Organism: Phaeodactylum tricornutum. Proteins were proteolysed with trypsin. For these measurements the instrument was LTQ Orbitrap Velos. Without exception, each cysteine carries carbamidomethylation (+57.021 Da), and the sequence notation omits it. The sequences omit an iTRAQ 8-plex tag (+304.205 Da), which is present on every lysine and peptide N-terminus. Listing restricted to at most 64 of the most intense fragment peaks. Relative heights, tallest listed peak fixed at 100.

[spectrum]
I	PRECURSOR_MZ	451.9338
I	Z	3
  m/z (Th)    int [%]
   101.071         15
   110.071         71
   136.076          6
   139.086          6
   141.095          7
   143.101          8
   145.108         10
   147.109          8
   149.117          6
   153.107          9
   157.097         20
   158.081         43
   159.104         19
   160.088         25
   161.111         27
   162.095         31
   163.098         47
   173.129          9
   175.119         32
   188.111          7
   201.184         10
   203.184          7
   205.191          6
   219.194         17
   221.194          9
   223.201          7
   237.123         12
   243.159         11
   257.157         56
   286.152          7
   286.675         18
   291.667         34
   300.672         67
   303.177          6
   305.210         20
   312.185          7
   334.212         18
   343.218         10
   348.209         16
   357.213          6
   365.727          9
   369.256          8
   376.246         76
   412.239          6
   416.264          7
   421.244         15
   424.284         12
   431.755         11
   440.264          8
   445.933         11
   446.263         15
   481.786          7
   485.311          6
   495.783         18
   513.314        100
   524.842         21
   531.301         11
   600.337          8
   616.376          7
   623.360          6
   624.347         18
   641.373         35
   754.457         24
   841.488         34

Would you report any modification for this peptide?
No.

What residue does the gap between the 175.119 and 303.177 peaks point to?
Peak-to-peak difference 128.058; matches glutamine (Q), residue mass 128.059.

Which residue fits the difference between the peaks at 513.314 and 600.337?
The peaks are 87.023 apart, matching serine (S) with residue mass 87.032.

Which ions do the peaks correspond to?
175.119: y1, 303.177: y2, 416.264: y3, 641.373: y5, 754.457: y6, 376.246: b1, 513.314: b2, 257.157: b2++, 600.337: b3, 300.672: b3++, 357.213: b4++, 841.488: b5, 421.244: b5++, 286.152: y2-NH3, 624.347: y5-NH3, 291.667: b3-H2O++, 348.209: b4-H2O++, 412.239: b5-H2O++, 485.311: a2, 445.933: p-H2O+++, 446.263: p-NH3+++, 101.071: imm Q, 110.071: imm H, 305.210: intact tag

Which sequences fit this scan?
AHSLQPLQR
Est. probability: 99%
Other candidates: -

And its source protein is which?
GH16 domain-containing protein (PHATRDRAFT_48300, B7G6N6), residues 565 to 573.

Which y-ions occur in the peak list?
y1, y2, y3, y5 and y6.

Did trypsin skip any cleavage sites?
The peptide contains none.

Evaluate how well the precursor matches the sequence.
Calculation gives m/z 451.9350, hence an error of -2.6 ppm.